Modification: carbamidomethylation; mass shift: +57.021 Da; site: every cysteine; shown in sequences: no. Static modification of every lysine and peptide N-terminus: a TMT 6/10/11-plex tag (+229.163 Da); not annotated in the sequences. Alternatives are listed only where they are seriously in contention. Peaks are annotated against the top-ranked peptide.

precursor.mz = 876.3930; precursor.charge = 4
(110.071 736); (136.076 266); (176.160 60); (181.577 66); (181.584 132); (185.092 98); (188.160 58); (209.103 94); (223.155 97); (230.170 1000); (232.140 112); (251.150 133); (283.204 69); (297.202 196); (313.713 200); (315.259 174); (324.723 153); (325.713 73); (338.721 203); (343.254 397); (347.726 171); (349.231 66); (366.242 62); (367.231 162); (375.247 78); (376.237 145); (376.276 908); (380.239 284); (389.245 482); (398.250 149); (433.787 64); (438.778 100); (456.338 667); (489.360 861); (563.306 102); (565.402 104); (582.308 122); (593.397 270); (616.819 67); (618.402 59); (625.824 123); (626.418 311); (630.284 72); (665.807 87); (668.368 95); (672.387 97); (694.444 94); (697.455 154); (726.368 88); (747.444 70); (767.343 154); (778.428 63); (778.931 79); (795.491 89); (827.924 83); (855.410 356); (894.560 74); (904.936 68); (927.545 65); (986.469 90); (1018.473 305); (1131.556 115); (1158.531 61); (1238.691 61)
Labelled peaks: 376.276 y1 | 489.360 y2 | 626.418 y3 | 313.713 y3^2 | 697.455 y4 | 349.231 y4^2 | 927.545 y6 | 343.254 b1 | 456.338 b2 | 593.397 b3 | 297.202 b3^2 | 694.444 b4 | 347.726 b4^2 | 795.491 b5 | 398.250 b5^2 | 894.560 b6 | 1238.691 b9 | 338.721 b4-18^2 | 389.245 b5-18^2 | 438.778 b6-18^2 | 315.259 a1 | 565.402 a3 | 209.103 AH internal | 223.155 LH-28 internal | 251.150 LH internal | 110.071 immonium H | 136.076 immonium Y | 230.170 cleaved tag
Candidate peptides: {"ILHTTVQTDYS(+79.97)S(+79.97)NRS(+79.97)NCETEAHLK": "long shot, 25%", "ILHTTVQTDY(+79.97)S(+79.97)SNRS(+79.97)NCETEAHLK": "long shot, 20%", "ILHTTVQTDY(+79.97)S(+79.97)S(+79.97)NRSNCETEAHLK": "long shot, 20%", "ILHTTVQTDY(+79.97)SS(+79.97)NRS(+79.97)NCETEAHLK": "long shot, 20%"}
Same sequence; the site is what is uncertain.

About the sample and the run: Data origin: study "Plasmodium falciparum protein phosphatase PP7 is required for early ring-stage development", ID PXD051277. The sample originates from Plasmodium falciparum 3D7. The study examines the role of the calcium-dependent phosphatase PP7 in asexual blood-stage Plasmodium falciparum using a rapamycin-inducible DiCre gene disruption line. Schizonts from vehicle (DMSO) and rapamycin-treated PP7-HA:loxP parasites (five replicates each) were pooled into one TMT10plex set for phosphoproteomics, so each run mixes both conditions. The sample: strain: 3D7 DiCre PP7-HA:loxP; material: schizonts (saponin-lysed parasite pellet); medium: RPMI 1640 with Albumax II in human erythrocytes; extract: SMOAC phosphopeptide enrichment, basic reversed-phase fractionation; tmt channels: vehicle (DMSO) vs rapamycin-induced PP7 disruption, 5 each; fraction: fraction 4. Digestion protease: trypsin. Fragmentation by HCD; spectra measured on Orbitrap Eclipse.